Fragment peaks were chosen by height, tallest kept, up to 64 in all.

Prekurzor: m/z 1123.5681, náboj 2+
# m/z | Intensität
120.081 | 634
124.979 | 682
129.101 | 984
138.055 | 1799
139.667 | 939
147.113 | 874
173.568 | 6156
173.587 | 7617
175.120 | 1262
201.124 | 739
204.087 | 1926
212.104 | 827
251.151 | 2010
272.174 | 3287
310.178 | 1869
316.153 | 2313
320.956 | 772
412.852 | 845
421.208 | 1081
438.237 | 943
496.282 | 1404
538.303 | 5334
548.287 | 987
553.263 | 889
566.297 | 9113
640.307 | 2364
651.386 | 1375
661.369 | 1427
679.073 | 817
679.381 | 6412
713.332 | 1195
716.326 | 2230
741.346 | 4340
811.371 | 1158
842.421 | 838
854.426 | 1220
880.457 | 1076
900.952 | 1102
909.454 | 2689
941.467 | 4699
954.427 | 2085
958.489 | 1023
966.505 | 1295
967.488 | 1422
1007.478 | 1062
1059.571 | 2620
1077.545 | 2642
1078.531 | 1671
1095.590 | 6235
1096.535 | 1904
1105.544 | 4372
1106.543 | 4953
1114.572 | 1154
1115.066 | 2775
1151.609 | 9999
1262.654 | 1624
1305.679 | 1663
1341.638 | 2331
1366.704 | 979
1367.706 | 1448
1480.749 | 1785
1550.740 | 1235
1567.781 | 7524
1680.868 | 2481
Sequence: TVDLHISNSQPISLTSDQYK - 99%
Matched intensity: 60%
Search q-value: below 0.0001
Order taken from the database: T1-V2, P11-I12
Fragment annotation: 1151.609 [y10] | 566.297 [b5] | 1567.781 [y14] | 679.381 [b6] | 538.303 [a5] | 941.467 [y8] | 741.346 [y6] | 1115.066 [p-NH3++] | 909.454 [y16++] | 1077.545 [b10-H2O] | 1680.868 [y15] | 640.307 [y5] | 316.153 [b3] | 251.151 [int LH] | 310.178 [y2] | 1480.749 [y13] | 1078.531 [b10-NH3] | 1305.679 [b12] | 1262.654 [y11-NH3] | 1367.706 [y12 13C] | 661.369 [b6-H2O] | 967.488 [b9] | 651.386 [a6] | 1550.740 [y14-NH3] | 854.426 [y7] | 1114.572 [p-H2O++] | 900.952 [y16-NH3++] | 421.208 [y3-NH3] | 880.457 [b8] | 548.287 [b5-H2O] | 129.101 [y1-H2O] | 1366.704 [y12] | 438.237 [y3] | 553.263 [y4] | 147.113 [y1] | 201.124 [b2]

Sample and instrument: The sample was obtained from Mus musculus. Sample details: material: lacrimal gland; strain: NOR/LtJ (NOD-derived); health: Sjögren's disease model (dry eye); time: 38 weeks of age; extract: urea lysate, S-Trap tryptic digest. Digestion was done with trypsin. Mass spectrometer Orbitrap Fusion ETD, fragmentation HCD.